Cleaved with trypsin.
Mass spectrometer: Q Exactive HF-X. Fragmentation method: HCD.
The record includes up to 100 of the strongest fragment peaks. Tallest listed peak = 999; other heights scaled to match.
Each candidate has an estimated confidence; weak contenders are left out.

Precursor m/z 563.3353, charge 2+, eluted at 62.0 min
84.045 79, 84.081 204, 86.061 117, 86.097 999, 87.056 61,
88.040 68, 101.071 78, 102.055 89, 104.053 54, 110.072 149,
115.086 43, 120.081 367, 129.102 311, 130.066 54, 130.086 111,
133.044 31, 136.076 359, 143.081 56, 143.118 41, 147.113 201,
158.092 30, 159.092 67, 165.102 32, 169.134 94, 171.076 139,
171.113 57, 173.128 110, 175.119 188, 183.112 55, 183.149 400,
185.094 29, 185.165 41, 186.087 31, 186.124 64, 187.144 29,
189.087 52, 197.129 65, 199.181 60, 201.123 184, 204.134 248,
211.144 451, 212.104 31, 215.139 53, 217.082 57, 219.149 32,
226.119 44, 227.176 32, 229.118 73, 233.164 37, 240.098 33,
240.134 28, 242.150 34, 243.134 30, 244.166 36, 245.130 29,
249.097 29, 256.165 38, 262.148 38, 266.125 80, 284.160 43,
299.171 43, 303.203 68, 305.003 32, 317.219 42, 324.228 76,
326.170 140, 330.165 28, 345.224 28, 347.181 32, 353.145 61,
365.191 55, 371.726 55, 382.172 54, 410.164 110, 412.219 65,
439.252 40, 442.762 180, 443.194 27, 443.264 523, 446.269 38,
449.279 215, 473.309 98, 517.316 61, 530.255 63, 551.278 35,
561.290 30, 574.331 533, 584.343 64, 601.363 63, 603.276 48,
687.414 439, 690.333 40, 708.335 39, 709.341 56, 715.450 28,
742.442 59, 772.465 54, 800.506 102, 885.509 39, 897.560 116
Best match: LDPLIGATVAR
Estimated confidence: 0.99
Other candidates: nothing close
Mods: none
Elemental formula: C50H88N14O15
Intensity explained: 30%
Cleavages seen: 7 of 10
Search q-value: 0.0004
Order not shown by the fragments: L1-D2, G6-A7, V9-A10
What each peak is: {"175.119": "y1 +R", "345.224": "y3 +VA", "446.269": "y4 +T", "574.331": "y6 +GA", "687.414": "y7 +I", "800.506": "y8 +L", "449.279": "y9++ +P", "229.118": "b2 +LD", "326.170": "b3 +P", "439.252": "b4 +L", "158.092": "y1-NH3", "201.123": "a2", "242.150": "int IGA", "324.228": "int PLI", "86.097": "immonium L/I", "88.040": "immonium D"}